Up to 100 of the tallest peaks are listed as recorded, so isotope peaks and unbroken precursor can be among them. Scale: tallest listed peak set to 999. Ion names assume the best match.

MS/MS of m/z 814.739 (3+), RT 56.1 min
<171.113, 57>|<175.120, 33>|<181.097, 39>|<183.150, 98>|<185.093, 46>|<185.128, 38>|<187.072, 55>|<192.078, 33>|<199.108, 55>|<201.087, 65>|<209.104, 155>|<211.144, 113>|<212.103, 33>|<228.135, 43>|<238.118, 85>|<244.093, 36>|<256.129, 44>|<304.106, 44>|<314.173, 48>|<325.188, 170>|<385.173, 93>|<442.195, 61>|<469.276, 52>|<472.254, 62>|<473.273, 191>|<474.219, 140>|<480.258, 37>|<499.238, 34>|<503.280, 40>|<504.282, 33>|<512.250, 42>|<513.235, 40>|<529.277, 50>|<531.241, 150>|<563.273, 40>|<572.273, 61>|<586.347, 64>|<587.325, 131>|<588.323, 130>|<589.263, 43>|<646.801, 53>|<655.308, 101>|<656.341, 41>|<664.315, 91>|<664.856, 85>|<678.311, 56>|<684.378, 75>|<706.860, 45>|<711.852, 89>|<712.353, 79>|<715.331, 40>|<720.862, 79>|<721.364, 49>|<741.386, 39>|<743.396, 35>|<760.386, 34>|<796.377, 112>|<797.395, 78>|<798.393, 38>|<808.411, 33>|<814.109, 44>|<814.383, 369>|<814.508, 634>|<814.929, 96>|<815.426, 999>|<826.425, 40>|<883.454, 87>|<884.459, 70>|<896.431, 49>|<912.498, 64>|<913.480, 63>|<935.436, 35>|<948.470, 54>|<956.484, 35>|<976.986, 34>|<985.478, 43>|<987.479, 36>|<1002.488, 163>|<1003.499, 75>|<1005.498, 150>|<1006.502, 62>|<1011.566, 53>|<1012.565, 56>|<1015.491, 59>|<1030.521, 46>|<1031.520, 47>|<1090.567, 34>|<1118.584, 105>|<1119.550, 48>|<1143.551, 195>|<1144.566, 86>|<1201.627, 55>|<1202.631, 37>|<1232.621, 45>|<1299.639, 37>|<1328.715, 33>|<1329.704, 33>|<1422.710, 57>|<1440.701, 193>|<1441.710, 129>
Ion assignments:
474.219 → y5
531.241 → y6
678.311 → y7
1002.488 → y10
1299.639 → y13
209.104 → b2
480.258 → b5
1015.491 → b9
1143.551 → b10
572.273 → b10++
664.315 → b12++
1440.701 → b13
720.862 → b13++
956.484 → b17++
201.087 → y2-H2O
513.235 → y6-H2O
985.478 → y10-NH3
499.238 → b9-H2O++
563.273 → b10-H2O++
655.308 → b12-H2O++
1422.710 → b13-H2O
711.852 → b13-H2O++
760.386 → b14-H2O++
238.118 → GPT-H2O internal
256.129 → GPT internal
325.188 → PLN internal
385.173 → PTGE internal
442.195 → EQPS internal
472.254 → PLNF internal
529.277 → PLNFG internal
712.353 → b13-H2O++ isotope
721.364 → b13++ isotope
1003.499 → y10 isotope
1441.710 → b13 isotope
Sequence: AHGTIKDYEQPSIPLNFGPTGEA
Confidence: favoured
Competing matches: AHGTIKDYEQPSIPINFGPTGEA (outside chance)
These differ only by I and L, which have the same mass.

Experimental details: The sample was taken from Maribacter sp. MAR_2009_72. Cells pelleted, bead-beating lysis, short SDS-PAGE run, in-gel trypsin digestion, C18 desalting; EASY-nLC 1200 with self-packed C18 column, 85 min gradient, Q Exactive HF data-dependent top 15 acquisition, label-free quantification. Sample conditions: strain: MAR_2009_72 (DSM 29384); material: cells; medium: HaHa_100V with 0.3 g/L casamino acids; treatment: galactose; dose: 2 g/L; time: harvest at OD600 0.25. The peptides come from proteins digested with trypsin. MS/MS on Q Exactive HF, fragmentation by HCD.